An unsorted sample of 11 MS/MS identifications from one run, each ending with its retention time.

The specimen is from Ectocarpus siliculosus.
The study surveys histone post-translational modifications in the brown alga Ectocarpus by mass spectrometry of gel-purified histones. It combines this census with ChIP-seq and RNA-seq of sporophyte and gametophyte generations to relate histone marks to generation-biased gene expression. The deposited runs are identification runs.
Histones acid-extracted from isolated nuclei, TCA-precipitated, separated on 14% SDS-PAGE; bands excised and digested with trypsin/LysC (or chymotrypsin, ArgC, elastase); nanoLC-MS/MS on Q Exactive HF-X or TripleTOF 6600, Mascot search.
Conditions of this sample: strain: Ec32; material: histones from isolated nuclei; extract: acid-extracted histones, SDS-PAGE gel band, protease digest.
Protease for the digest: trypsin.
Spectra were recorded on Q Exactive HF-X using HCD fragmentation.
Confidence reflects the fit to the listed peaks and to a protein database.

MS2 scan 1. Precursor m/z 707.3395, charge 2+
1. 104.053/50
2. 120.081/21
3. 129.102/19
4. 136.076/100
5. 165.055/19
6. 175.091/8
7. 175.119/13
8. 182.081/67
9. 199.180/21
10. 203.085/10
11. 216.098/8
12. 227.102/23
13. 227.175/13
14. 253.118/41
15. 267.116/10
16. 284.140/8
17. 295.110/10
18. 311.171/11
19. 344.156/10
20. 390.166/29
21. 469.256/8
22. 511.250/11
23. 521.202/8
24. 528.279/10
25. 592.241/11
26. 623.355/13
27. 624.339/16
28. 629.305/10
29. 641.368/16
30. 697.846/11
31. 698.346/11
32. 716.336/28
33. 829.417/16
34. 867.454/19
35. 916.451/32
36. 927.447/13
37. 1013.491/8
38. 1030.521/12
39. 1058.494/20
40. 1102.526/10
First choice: LINTGAAPEYMAY
Confidence in the match: 99%
Not ruled out: n/a
Marked peaks: 104.05 = Imm-M | 136.08 = Imm-Y | 175.09 = internal-MA-CO | 182.08 = y1 | 199.18 = a2 | 203.09 = internal-MA | 216.10 = internal-NT | 227.10 = internal-PE | 227.18 = b2 | 253.12 = y2 | 267.12 = internal-YM-CO | 295.11 = internal-YM | 344.16 = internal-NTGA | 390.17 = internal-PEY | 592.24 = internal-PEYMA | 623.36 = b7-H2O | 624.34 = b7-NH3 | 641.37 = b7 | 867.45 = b9 | 1013.49 = b10-NH3 | 1030.52 = b10
RT: 73.1 min

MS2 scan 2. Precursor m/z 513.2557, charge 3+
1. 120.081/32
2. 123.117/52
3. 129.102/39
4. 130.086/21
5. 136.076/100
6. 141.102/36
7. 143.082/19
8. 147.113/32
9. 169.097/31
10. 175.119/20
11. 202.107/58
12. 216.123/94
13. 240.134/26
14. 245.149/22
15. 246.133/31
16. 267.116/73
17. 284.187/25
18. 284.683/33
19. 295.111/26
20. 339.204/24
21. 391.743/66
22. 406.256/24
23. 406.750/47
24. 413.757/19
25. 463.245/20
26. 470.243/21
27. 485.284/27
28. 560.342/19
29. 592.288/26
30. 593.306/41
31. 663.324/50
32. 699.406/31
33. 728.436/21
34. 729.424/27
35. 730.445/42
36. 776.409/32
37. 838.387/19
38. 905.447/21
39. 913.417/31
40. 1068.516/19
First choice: PAAVMYELAEC(+57.02)RK
Confidence in the match: 99%
Not ruled out: n/a
Marked peaks: 129.10 = y1-H2O | 130.09 = y1-NH3 | 136.08 = Imm-Y | 141.10 = a2 | 147.11 = y1 | 169.10 = b2 | 240.13 = b3 | 339.20 = b4 | 463.25 = y3 | 470.24 = b5 | 592.29 = y4 | 663.32 = y5 | 776.41 = y6 | 905.45 = y7 | 1068.52 = y8
RT: 46.2 min

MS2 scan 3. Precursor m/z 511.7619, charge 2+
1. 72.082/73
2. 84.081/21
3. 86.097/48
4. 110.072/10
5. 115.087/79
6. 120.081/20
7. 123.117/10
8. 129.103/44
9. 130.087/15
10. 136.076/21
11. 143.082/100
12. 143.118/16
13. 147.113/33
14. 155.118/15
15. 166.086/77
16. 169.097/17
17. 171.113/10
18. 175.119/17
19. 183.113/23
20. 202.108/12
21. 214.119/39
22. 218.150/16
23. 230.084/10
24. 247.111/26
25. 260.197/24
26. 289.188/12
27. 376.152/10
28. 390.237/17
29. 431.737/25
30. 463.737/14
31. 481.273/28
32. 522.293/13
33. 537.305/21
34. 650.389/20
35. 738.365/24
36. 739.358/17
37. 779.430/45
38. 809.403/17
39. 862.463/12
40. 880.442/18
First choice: AAAATDFDLK
Confidence in the match: 99%
Not ruled out: n/a
Marked peaks: 84.08 = Imm-K-NH3 | 86.10 = Imm-L/I | 115.09 = a2 | 120.08 = Imm-F | 129.10 = y1-H2O | 130.09 = y1-NH3 | 143.08 = b2 | 147.11 = y1 | 214.12 = b3 | 260.20 = y2 | 522.29 = y4 | 738.37 = y6 | 809.40 = y7 | 880.44 = y8
RT: 43.8 min

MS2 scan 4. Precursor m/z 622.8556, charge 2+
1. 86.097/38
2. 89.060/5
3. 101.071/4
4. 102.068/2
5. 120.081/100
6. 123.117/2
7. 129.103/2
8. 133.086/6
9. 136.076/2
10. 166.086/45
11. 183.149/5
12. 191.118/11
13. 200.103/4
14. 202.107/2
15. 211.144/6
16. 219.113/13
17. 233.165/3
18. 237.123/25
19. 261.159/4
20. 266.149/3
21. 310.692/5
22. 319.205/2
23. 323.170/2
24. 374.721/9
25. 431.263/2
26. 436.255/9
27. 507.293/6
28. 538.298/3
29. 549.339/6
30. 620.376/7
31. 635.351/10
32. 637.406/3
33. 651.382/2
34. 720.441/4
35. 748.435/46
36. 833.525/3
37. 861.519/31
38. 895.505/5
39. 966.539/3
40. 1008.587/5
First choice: IPPAGLAQIFAF
Confidence in the match: 99%
Not ruled out: n/a
Marked peaks: 86.10 = Imm-L/I | 101.07 = Imm-Q | 120.08 = Imm-F | 166.09 = y1 | 183.15 = a2 | 200.10 = internal-AQ | 211.14 = b2 | 219.11 = y2-H2O | 233.17 = internal-IF-CO | 237.12 = y2 | 261.16 = internal-IF | 266.15 = internal-PPA | 323.17 = internal-PPAG | 436.26 = b5 | 507.29 = internal-PPAGLA | 538.30 = internal-PAGLAQ | 549.34 = b6 | 620.38 = b7 | 720.44 = a8 | 748.44 = b8 | 833.53 = a9 | 861.52 = b9 | 1008.59 = b10
RT: 106.1 min

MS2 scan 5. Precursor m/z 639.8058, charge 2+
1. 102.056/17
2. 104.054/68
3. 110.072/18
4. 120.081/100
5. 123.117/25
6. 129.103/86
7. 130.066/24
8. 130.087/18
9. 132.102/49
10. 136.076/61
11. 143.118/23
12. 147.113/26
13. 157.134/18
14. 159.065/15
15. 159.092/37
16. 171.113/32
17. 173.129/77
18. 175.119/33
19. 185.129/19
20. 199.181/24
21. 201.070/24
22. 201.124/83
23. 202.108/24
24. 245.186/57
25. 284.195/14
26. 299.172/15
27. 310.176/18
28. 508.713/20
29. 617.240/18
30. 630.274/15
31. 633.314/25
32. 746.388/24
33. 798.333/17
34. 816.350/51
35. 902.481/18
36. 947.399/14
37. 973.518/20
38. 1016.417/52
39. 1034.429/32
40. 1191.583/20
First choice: DSKPDSWMSLL
Confidence in the match: 99%
Not ruled out: n/a
Marked peaks: 104.05 = Imm-M | 132.10 = y1 | 159.09 = Imm-W | 245.19 = y2 | 508.71 = b9-H2O(2+) | 617.24 = internal-PDSWM | 630.27 = b6 | 816.35 = b7 | 947.40 = b8 | 1016.42 = b9-H2O | 1034.43 = b9
RT: 90.8 min

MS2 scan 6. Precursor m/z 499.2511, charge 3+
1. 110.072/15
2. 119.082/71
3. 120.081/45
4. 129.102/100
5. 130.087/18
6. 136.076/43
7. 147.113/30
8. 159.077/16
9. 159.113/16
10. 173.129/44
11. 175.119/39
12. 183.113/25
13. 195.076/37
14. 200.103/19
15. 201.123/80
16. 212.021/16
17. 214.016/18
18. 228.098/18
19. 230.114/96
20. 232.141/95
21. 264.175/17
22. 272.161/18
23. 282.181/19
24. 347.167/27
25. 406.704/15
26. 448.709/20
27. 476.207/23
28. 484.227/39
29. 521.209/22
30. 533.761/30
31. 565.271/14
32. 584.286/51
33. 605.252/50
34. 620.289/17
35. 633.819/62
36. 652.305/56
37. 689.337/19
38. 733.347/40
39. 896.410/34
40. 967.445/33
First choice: TQVTVAYKEEN(+0.98)GR
Confidence in the match: 99%
Not ruled out: n/a
Marked peaks: 136.08 = Imm-Y | 173.13 = internal-VT-CO | 175.12 = y1 | 183.11 = internal-VT-H2O | 201.12 = internal-VT | 230.11 = b2 | 232.14 = y2 | 272.16 = internal-TVA | 347.17 = y3 | 448.71 = y7(2+) | 476.21 = y4 | 484.23 = y8(2+) | 533.76 = y9(2+) | 584.29 = y10(2+) | 605.25 = y5 | 633.82 = y11(2+) | 652.31 = b12-H2O(2+) | 689.34 = y12-NH3(2+) | 733.35 = y6 | 896.41 = y7 | 967.45 = y8
RT: 29.3 min

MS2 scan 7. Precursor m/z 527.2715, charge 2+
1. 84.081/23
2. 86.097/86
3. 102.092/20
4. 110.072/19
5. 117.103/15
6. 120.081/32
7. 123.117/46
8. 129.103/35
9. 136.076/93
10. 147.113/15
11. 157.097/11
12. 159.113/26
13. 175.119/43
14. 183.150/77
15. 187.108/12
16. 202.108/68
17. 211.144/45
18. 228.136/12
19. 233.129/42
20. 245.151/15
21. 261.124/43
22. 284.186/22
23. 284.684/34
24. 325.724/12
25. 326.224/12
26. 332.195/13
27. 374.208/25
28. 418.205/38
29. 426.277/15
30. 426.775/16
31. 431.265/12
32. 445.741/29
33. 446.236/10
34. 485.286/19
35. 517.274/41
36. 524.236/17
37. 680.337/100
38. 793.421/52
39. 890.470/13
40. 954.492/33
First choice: YPIYVGAN(+0.98)R
Confidence in the match: 95%
Not ruled out: n/a
Marked peaks: 86.10 = Imm-L/I | 129.10 = internal-VG-CO | 136.08 = Imm-Y | 157.10 = internal-VG | 175.12 = y1 | 183.15 = internal-PI-CO | 211.14 = internal-PI | 228.14 = internal-VGA | 233.13 = a2 | 261.12 = b2 | 374.21 = b3 | 418.21 = y4 | 445.74 = y8(2+) | 517.27 = y5 | 680.34 = y6 | 793.42 = y7 | 890.47 = y8
RT: 46.6 min

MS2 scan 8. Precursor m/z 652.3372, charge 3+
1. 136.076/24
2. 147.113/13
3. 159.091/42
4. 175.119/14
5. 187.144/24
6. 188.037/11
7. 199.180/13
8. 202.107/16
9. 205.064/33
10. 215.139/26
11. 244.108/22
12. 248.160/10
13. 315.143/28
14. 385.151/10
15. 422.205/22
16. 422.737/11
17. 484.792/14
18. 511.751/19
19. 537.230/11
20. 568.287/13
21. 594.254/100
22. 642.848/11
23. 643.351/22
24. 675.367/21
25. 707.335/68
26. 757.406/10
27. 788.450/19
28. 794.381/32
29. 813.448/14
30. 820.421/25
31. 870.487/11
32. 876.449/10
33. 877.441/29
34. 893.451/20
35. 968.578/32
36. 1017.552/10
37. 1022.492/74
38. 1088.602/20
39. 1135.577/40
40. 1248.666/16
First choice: YFRPTEVELLLGDC(+71.04)TK
Confidence in the match: 90%
Not ruled out: n/a
Marked peaks: 136.08 = Imm-Y | 147.11 = y1 | 248.16 = y2 | 422.21 = y3 | 511.75 = b8(2+) | 537.23 = y4 | 568.29 = b9(2+) | 594.25 = y5 | 707.34 = y6 | 794.38 = b6 | 820.42 = y7 | 893.45 = b7 | 1022.49 = b8 | 1135.58 = b9 | 1248.67 = b10
RT: 72.5 min

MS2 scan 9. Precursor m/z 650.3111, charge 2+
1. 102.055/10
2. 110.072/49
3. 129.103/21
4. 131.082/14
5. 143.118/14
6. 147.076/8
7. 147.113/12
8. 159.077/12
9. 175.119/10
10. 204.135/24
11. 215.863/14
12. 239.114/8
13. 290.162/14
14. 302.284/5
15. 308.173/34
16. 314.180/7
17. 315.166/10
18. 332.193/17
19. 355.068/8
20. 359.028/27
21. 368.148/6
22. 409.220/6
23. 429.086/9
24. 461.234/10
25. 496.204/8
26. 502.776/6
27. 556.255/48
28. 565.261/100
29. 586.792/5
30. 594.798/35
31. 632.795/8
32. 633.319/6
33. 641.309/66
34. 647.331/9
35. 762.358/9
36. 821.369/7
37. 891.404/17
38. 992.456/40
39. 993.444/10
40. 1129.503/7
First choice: AVHTEDSVEQGK
Confidence in the match: 99%
Not ruled out: n/a
Marked peaks: 102.06 = Imm-E | 110.07 = Imm-H | 129.10 = y1-H2O | 143.12 = a2 | 147.11 = y1 | 204.14 = y2 | 239.11 = internal-HT | 290.16 = b3-H2O | 308.17 = b3 | 314.18 = y3-H2O | 315.17 = y3-NH3 | 332.19 = y3 | 409.22 = b4 | 461.23 = y4 | 556.26 = y10-H2O(2+) | 565.26 = y10(2+) | 641.31 = parent-H2O(2+) | 647.33 = y6 | 762.36 = y7 | 821.37 = b8-H2O | 891.40 = y8 | 992.46 = y9 | 1129.50 = y10
RT: 19.2 min

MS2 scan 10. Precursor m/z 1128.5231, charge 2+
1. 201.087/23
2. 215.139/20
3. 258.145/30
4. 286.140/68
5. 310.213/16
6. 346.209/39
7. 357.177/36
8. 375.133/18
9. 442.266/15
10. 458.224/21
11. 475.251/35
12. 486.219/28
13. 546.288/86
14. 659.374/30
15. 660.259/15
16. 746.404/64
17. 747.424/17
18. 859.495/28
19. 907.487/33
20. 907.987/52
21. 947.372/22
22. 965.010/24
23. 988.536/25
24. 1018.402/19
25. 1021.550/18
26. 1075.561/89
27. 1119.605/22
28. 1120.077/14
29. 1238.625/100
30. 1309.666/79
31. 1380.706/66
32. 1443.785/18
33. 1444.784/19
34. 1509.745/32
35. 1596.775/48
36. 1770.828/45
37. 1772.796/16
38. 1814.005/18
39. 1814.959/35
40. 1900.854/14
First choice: DGIAEC(+71.04)SEAAYSELSIAEAQK
Confidence in the match: 90%
Not ruled out: n/a
Marked peaks: 201.09 = internal-AE | 258.15 = a3 | 286.14 = b3 | 346.21 = y3 | 357.18 = b4 | 375.13 = internal-AEC(+71.04) | 458.22 = y4-NH3 | 475.25 = y4 | 486.22 = b5 | 546.29 = y5 | 659.37 = y6 | 660.26 = b6 | 746.40 = y7 | 859.50 = y8 | 947.37 = b9 | 988.54 = y9 | 1075.56 = y10 | 1238.63 = y11 | 1309.67 = y12 | 1380.71 = y13 | 1509.75 = y14 | 1596.78 = y15 | 1770.83 = y16
RT: 74.9 min

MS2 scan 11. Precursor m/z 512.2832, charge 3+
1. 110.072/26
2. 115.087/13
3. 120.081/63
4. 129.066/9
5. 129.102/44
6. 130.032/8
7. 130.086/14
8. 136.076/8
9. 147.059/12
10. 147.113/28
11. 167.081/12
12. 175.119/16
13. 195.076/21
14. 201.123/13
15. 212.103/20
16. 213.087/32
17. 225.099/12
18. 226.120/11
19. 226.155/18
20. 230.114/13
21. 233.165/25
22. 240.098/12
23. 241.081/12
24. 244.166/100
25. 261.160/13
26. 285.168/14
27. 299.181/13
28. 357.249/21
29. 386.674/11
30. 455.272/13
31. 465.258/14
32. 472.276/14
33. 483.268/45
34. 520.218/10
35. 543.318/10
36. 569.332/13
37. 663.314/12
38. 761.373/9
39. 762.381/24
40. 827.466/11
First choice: RAAPSPQGNIAN(+0.98)LPK
Confidence in the match: 98%
Not ruled out: n/a
Marked peaks: 129.10 = y1-H2O | 130.09 = y1-NH3 | 147.11 = y1 | 226.16 = y2-H2O | 244.17 = y2 | 299.18 = b3 | 357.25 = y3 | 455.27 = a5 | 465.26 = b5-H2O | 472.28 = y4 | 483.27 = b5 | 543.32 = y5 | 827.47 = y8
RT: 38.0 min